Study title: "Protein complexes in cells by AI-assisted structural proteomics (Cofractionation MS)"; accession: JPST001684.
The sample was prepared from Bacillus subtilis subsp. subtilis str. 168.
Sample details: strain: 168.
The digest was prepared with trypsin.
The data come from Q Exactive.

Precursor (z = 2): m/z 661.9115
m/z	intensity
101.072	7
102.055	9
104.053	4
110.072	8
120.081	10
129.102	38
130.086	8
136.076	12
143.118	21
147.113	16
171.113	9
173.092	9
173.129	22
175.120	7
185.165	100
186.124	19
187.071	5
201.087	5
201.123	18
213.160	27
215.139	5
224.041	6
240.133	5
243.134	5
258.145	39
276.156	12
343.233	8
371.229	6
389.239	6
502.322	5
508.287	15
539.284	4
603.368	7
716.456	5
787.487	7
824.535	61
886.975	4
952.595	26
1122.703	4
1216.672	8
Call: none found
Observed mass: 1321.808 Da